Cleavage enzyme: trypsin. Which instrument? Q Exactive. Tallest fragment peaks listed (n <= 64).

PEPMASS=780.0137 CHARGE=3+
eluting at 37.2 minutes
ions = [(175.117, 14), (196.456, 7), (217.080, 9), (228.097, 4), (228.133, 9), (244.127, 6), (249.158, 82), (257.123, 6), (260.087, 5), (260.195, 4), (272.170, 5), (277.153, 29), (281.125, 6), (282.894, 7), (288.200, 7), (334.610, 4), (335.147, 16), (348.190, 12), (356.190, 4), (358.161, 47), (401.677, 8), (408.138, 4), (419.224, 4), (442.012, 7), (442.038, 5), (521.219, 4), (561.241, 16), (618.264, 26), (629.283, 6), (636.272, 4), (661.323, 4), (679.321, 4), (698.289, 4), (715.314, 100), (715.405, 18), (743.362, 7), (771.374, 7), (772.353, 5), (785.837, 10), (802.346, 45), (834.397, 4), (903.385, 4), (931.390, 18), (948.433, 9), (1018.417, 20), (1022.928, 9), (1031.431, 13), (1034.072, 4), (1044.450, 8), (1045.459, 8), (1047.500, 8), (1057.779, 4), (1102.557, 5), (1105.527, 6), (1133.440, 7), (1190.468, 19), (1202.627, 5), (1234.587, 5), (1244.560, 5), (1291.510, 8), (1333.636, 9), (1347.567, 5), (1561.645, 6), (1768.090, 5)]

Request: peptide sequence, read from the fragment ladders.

In neutral form, the 3+ precursor at m/z 780.0137 has a mass of 2337.019 Da.

The y ladder begins at 19.018 (water plus a proton) and is read from the C-terminus:
y1 175.117: +156.099 = R
y2 335.147: +160.030 = C(+57.02)
y4 561.241: +226.094 = maybe E + P; order not shown
y5 618.264: +57.023 = G
y6 715.314: +97.050 = P
y7 802.346: +87.032 = S
y8 931.390: +129.044 = E
y9 1018.417: +87.027 = S
y10 1133.440: +115.023 = D
y11 1190.468: +57.028 = G
y12 1291.510: +101.042 = T
y ion 1561.645: +270.135 = maybe N + R; order not shown
MH+ exceeds the last y ion by 776.38, corresponding to residues left unassigned

b ladder (N-terminus first), start = proton (1.007):
b2 277.153: +276.146 = maybe L/I + Y; order not shown
b3 348.190: +71.037 = A
b4 419.224: +71.034 = A
b ion 834.397: +415.173 = residues left unassigned
b ion 948.433: +114.036 = N
b ion 1047.500: +99.067 = V

b 419.224 plus y 1561.645 differs from the neutral mass plus two protons by 358.16 = residues left unassigned
b 834.397 plus y 1561.645 differs from the neutral mass plus two protons by 57.01 = G

Sequence with mass gaps: <gap 276.146>AA<gap 358.16>GNVTGDSESPG<gap 226.094>C(+57.02)R.

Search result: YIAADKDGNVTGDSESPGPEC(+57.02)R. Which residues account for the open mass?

276.146: YI, 276.147 by calculation
358.16: DKD, 358.149 by calculation
226.094: PE, 226.095 by calculation
Total: 2337.018 Da calculated, 2337.019 Da from the precursor.

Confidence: almost certain
Explained peaks:
* 715.314 = y6+
* 249.158 = a2+
* 358.161 = y6++
* 802.346 = y7+
* 277.153 = b2+
* 618.264 = y5+
* 1018.417 = y9+
* 1190.468 = y11+
* 931.390 = y8+
* 561.241 = y4+
* 335.147 = y2+
* 175.117 = y1+
* 1031.431 = y20++
* 348.190 = b3+
* 948.433 = b9+
* 1022.928 = y20-NH3++
* 217.080 = SE internal
* 1291.510 = y12+
* 1047.500 = b10+
* 401.677 = y7++
* 1133.440 = y10+
* 281.125 = y4++
* 244.127 = DK internal
* 1561.645 = y15+
* 260.087 = GDS internal
* 834.397 = b8+
* 419.224 = b4+
* 698.289 = y6-NH3+